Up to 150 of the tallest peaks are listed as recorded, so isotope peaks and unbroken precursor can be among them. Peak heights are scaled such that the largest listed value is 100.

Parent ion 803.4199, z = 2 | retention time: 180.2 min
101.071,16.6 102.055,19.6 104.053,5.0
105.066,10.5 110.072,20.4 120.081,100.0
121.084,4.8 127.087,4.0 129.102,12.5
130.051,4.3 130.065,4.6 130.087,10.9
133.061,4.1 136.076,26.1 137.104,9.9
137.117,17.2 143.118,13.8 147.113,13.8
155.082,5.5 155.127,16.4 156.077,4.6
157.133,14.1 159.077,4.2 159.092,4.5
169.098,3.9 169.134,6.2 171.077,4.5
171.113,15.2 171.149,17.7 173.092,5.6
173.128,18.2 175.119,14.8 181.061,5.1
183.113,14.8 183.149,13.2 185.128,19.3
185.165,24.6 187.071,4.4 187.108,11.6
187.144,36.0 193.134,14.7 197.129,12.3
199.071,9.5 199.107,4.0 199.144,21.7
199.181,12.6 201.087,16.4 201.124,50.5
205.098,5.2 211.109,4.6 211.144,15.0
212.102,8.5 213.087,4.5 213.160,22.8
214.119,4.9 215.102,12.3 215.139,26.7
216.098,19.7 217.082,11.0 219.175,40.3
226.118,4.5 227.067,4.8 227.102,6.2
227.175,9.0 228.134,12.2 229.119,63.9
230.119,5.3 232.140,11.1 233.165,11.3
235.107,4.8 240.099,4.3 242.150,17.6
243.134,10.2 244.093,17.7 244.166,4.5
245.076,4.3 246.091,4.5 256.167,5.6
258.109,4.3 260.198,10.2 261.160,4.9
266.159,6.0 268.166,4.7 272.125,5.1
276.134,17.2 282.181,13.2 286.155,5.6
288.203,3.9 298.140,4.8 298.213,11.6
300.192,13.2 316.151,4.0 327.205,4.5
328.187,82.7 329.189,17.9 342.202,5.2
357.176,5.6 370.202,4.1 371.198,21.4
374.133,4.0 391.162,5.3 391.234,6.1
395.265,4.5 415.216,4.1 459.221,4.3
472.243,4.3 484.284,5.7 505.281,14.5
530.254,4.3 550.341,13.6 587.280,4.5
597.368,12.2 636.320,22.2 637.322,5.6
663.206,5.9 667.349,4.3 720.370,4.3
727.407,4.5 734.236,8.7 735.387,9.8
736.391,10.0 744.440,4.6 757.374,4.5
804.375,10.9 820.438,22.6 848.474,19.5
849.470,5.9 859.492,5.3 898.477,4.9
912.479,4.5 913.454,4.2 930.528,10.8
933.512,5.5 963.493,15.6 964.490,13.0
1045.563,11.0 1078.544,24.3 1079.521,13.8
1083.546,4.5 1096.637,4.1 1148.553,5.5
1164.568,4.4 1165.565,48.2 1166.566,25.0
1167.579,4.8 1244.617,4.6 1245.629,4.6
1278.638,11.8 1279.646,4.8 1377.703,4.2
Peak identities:
147.11 → y1 +K
260.20 → y2 +L
391.23 → y3 +M
505.28 → y4 +N
636.32 → y5 +M
735.39 → y6 +V
848.47 → y7 +L
963.49 → y8 +D
1078.54 → y9 +N(+0.98)
1165.57 → y10 +S
1278.64 → y11 +L
1377.70 → y12 +V
229.12 → b2 +LD
328.19 → b3 +V
129.10 → y1-H2O
130.09 → y1-NH3
211.11 → b2-H2O
1083.55 → b10-H2O
201.12 → a2
300.19 → a3
298.14 → internal LSN(+0.98)-H2O
316.15 → internal LSN(+0.98)
415.22 → internal DVLS
104.05 → imm(M)
329.19 → b3 isotope
637.32 → y5 isotope
964.49 → y8 isotope
1166.57 → y10 isotope
1167.58 → y10 2nd isotope
1279.65 → y11 isotope
Sequence: LDVLSN(+0.98)DLVMNMLK, probability 99%
Molecular formula: C69H120N16O23S2 | Monoisotopic mass: 1604.8154 Da | Precursor error: +6.1 ppm | Matched intensity: 30% | Bond coverage: 12 of 13 | Source protein: Fructose-1,6-bisphosphatase 1 (FBP1, P09467) | Location: 74-87 | Organism: Homo sapiens

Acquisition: The sample material stems from Homo sapiens. Enzymatic digestion was performed using trypsin. Note that fragmentation was by HCD.